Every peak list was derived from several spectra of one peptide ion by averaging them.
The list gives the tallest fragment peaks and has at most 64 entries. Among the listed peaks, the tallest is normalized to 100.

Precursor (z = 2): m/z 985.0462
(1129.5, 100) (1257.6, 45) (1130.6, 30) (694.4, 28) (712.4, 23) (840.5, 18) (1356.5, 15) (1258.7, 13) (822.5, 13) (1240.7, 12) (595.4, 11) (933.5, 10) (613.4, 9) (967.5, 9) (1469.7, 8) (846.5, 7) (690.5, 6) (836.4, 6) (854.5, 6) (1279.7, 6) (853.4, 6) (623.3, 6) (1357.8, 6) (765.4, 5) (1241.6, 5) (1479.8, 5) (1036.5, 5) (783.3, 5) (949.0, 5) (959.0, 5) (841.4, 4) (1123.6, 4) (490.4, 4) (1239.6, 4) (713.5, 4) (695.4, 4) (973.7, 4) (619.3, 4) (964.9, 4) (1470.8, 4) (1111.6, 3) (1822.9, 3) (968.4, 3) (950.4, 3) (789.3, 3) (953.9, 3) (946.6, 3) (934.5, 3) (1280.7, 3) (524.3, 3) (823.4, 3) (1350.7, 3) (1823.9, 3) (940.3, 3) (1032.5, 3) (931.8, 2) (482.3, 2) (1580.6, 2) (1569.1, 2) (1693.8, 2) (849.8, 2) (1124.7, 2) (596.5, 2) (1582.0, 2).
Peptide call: ATVEVLVQPVSGVAETLEK
Certainty: high, 99%
Formula: C87H149N21O30
Monoisotopic mass: 1968.0779 Da
Intensity explained: 82%
Backbone bonds with an ion: 13 of 18
Taxon: Schizosaccharomyces pombe
Residues whose order the peaks leave open: A1-V5, T16-L17
Peak labels: 482.3 -> b5-H2O, 490.4 -> y4, 595.4 -> b6-H2O, 596.5 -> b6-H2O isotope, 613.4 -> b6, 619.3 -> y5, 690.5 -> y6, 694.4 -> b7-H2O, 695.4 -> b7-H2O isotope, 712.4 -> b7, 713.5 -> b7 isotope, 789.3 -> y7, 822.5 -> b8-H2O, 840.5 -> b8, 841.4 -> b8 isotope, 846.5 -> y8, 933.5 -> y9, 934.5 -> y9 isotope, 1032.5 -> y10, 1036.5 -> b10, 1111.6 -> y11-H2O, 1123.6 -> b11, 1124.7 -> b11 isotope, 1129.5 -> y11, 1130.6 -> y11 isotope, 1239.6 -> y12-H2O, 1240.7 -> y12-NH3, 1241.6 -> y12-NH3 isotope, 1257.6 -> y12, 1258.7 -> y12 isotope, 1279.7 -> b13, 1280.7 -> b13 isotope, 1350.7 -> b14, 1356.5 -> y13, 1469.7 -> y14, 1470.8 -> y14 isotope, 1479.8 -> b15, 1693.8 -> b17, 1822.9 -> b18, 1823.9 -> b18 isotope

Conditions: Sample source (organism): Schizosaccharomyces pombe. The fragmentation method was CID. Fragment masses are of low resolution, good to about 0.5 m/z.